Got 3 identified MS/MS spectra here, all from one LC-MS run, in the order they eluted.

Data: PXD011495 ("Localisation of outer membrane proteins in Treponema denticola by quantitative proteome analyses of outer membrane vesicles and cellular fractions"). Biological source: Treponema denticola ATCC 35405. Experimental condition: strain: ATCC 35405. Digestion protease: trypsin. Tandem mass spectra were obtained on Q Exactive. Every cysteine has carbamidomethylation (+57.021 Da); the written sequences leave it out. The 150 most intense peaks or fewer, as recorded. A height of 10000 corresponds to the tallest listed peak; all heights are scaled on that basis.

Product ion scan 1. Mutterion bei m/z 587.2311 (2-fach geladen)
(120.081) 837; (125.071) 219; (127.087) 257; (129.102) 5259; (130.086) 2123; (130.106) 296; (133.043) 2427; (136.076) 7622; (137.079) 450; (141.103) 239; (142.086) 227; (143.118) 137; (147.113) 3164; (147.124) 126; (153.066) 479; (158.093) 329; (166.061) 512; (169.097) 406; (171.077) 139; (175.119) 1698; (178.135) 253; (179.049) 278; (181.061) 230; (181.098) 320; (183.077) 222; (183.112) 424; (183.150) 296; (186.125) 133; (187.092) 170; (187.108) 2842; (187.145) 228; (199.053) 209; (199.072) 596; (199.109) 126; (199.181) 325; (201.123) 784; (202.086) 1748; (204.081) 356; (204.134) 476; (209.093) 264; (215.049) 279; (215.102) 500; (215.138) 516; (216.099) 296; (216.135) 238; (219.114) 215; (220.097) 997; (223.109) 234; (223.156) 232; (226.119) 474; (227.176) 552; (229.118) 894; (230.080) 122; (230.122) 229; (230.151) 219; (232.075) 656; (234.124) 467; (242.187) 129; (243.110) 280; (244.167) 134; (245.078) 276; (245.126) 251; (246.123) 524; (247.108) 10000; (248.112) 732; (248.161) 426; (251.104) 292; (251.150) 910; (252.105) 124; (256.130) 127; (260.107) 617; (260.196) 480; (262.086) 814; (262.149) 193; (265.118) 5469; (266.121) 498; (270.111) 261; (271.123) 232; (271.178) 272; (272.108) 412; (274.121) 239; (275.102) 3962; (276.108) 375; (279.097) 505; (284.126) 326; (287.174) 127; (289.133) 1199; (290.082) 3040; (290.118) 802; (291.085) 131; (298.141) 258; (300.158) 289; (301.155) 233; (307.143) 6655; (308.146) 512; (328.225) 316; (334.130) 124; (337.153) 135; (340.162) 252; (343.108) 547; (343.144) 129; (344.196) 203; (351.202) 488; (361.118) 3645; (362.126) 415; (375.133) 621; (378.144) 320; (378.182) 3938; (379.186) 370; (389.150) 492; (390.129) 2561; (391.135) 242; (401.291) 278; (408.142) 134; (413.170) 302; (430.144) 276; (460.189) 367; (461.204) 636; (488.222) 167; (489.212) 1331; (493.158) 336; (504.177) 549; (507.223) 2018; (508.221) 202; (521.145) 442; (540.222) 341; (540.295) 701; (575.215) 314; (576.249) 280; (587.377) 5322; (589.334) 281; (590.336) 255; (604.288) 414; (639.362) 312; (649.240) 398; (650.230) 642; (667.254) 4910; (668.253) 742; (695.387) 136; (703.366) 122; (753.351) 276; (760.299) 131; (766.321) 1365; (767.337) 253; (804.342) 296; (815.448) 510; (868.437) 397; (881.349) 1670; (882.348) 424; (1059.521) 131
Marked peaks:
- y1, 147.113
- y2, 307.143
- y3, 378.182
- y4, 507.223
- y5, 667.254
- y5²⁺, 334.130
- y6, 766.321
- y7, 881.349
- b3, 408.142
- y1-H2O, 129.102
- y1-NH3, 130.086
- y2-H2O, 289.133
- y2-NH3, 290.118
- y4-H2O, 489.212
- y5-NH3, 650.230
- b2-H2O, 275.102
- b3-H2O, 390.129
- a2, 265.118
- int DV-CO, 187.108
- int AC-CO, 204.081
- int DV, 215.102
- int AC, 232.075
- int YD-CO, 251.104
- int VC, 260.107
- int CE-CO, 262.086
- int YD, 279.097
- int CE, 290.082
- int CEA-H2O, 343.108
- int CEA, 361.118
- int DVC, 375.133
- int VCE, 389.150
- int VCEA, 460.189
- int DVCE, 504.177
- int CEAC, 521.145
- imm. C(cam), 133.043
- imm. Y, 136.076
- y1-H2O M+1, 130.106
- imm. Y M+1, 137.079
- int YD-CO M+1, 252.105
- a2 M+1, 266.121
- b2-H2O M+1, 276.108
- int CE M+1, 291.085
- y2 M+1, 308.146
- y3 M+1, 379.186
- b3-H2O M+1, 391.135
- y5 M+1, 668.253
- y7 M+1, 882.348
Top candidate: EYDVCEACK
Probability correct: 99%
Protein's organism: Treponema denticola
Neutral mass: 1172.448 Da

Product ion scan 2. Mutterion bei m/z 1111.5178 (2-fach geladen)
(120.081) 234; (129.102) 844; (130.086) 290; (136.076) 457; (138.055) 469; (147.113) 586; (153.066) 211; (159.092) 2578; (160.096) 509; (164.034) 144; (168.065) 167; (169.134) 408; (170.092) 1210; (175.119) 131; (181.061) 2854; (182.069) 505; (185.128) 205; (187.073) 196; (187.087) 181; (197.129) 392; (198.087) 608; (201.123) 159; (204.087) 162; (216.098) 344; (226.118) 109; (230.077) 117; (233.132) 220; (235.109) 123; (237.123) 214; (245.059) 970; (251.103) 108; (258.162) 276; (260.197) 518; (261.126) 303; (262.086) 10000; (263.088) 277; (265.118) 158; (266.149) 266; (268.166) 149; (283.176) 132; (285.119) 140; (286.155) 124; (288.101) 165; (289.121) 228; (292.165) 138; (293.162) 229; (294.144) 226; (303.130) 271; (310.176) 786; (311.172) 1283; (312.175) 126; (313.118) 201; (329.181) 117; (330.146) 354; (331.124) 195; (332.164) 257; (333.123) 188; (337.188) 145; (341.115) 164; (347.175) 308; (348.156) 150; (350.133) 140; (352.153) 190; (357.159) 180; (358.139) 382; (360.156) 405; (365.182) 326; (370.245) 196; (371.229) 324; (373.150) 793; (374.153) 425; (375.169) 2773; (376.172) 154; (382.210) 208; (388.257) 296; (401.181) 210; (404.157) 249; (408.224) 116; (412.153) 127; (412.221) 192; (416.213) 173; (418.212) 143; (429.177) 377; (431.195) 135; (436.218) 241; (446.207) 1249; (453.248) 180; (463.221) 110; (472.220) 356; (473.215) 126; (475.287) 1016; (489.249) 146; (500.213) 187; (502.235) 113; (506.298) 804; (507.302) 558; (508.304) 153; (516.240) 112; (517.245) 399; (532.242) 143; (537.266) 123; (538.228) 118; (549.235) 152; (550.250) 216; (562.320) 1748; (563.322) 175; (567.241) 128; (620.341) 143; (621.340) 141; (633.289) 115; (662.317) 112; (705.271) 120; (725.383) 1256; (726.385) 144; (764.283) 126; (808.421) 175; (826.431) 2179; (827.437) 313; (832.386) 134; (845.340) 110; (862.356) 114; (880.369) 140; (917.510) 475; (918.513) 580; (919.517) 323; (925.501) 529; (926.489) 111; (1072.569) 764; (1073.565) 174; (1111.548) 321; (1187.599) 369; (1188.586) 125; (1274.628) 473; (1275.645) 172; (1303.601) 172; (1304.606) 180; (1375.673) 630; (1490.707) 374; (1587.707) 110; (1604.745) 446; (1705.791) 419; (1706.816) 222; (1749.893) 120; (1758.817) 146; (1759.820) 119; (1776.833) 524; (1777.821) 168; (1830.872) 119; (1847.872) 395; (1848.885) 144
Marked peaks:
- y1, 147.113
- y2, 260.197
- y3, 388.257
- y4, 475.287
- y5, 562.320
- y6, 725.383
- y7, 826.431
- y8, 925.501
- y9, 1072.569
- y10, 1187.599
- y11, 1274.628
- y12, 1375.673
- y13, 1490.707
- y14, 1604.745
- y15, 1705.791
- y16, 1776.833
- y17, 1847.872
- b2, 262.086
- b3, 375.169
- b4, 446.207
- b5, 517.245
- y1-H2O, 129.102
- y1-NH3, 130.086
- y3-H2O, 370.245
- y3-NH3, 371.229
- y7-H2O, 808.421
- y14-NH3, 1587.707
- y16-H2O, 1758.817
- b2-CH4SO, 198.087
- b2-NH3, 245.059
- b3-CH4SO, 311.172
- b3-H2O, 357.159
- b3-NH3, 358.139
- b4-CH4SO, 382.210
- b4-NH3, 429.177
- b5-CH4SO, 453.248
- b5-NH3, 500.213
- a3, 347.175
- a4, 418.212
- a5, 489.249
- int IA, 185.128
- int VT, 201.123
- int TN, 216.098
- int ND, 230.077
- int M[+15.9949]I-CO, 233.132
- int TY-CO, 237.123
- int YS, 251.103
- int M[+15.9949]I, 261.126
- int TY, 265.118
- int SSQ-H2O, 285.119
- int SSQ, 303.130
- int SQL, 329.181
- int TND, 331.124
- int M[+15.9949]IA, 332.164
- int SDF, 350.133
- int TYS, 352.153
- int SSQL, 416.213
- int DFVT, 463.221
- imm. F, 120.081
- imm. Y, 136.076
- b2 M+1, 263.088
- b3-CH4SO M+1, 312.175
- b3 M+1, 376.172
- y5 M+1, 563.322
- y6 M+1, 726.385
- y7 M+1, 827.437
- y9 M+1, 1073.565
- y16-H2O M+1, 1759.820
- y16 M+1, 1777.821
- y17 M+1, 1848.885
Top candidate: NM[+15.9949]IAATNDTSDFVTYSSQLK
Probability correct: 99%
Protein's organism: Treponema denticola
Neutral mass: 2221.021 Da

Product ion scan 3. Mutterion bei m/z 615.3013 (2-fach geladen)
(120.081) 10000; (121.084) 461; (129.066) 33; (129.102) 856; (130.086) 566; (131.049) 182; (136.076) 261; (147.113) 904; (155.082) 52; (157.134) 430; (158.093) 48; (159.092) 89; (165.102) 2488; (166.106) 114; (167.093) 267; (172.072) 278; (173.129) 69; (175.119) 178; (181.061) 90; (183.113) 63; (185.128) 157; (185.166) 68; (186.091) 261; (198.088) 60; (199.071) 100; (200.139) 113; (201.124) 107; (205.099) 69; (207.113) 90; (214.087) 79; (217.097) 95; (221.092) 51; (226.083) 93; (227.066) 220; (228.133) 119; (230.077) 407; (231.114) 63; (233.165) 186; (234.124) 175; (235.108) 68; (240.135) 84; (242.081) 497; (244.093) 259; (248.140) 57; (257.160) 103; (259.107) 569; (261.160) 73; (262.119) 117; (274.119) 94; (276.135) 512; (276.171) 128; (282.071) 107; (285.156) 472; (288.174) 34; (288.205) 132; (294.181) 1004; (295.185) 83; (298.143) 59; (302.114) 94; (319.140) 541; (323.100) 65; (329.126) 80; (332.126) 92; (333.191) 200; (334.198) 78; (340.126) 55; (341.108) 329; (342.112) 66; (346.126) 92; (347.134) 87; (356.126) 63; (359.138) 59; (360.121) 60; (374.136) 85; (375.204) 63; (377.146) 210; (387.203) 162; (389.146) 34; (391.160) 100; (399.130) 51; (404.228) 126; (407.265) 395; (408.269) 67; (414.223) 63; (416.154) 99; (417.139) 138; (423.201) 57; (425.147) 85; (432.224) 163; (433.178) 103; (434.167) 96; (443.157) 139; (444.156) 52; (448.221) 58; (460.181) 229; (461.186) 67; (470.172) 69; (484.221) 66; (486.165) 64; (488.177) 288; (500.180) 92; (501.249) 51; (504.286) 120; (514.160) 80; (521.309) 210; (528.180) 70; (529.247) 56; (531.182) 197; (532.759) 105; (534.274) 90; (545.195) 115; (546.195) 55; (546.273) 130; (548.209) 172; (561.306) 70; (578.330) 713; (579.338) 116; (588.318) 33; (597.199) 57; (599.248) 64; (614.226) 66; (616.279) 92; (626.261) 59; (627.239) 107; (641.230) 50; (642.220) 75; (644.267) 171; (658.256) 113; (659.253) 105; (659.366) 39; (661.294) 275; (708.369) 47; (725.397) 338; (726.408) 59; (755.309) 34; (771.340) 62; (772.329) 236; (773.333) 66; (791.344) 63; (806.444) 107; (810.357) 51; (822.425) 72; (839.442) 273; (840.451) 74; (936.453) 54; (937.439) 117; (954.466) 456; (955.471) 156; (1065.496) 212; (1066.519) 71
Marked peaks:
- y1, 147.113
- y2, 294.181
- y3, 407.265
- y4, 521.309
- y5, 578.330
- y6, 725.397
- y7, 839.442
- y8, 954.466
- b2, 276.135
- b3, 391.160
- y1-H2O, 129.102
- y1-NH3, 130.086
- y2-H2O, 276.171
- y4-NH3, 504.286
- y5-NH3, 561.306
- y6-NH3, 708.369
- y8-H2O, 936.453
- y8-NH3, 937.439
- y9-H2O²⁺, 532.759
- b2-NH3, 259.107
- b3-NH3, 374.136
- b4-NH3, 488.177
- a2, 248.140
- int GN, 172.072
- int NL-CO, 200.139
- int FG, 205.099
- int NL, 228.133
- int DN, 230.077
- int LF-CO, 233.165
- int NF-CO, 234.124
- int QD, 244.093
- int LF, 261.160
- int NF, 262.119
- int GNL, 285.156
- int NFG, 319.140
- int NLF, 375.204
- int DNF, 377.146
- int FGNL, 432.224
- int DNFG, 434.167
- imm. F, 120.081
- imm. F M+1, 121.084
- y2 M+1, 295.185
- y3 M+1, 408.269
- y5 M+1, 579.338
- y7 M+1, 840.451
- y8 M+1, 955.471
Top candidate: FQDNFGNLFK
Probability correct: 99%
Protein's organism: Treponema denticola
Neutral mass: 1228.588 Da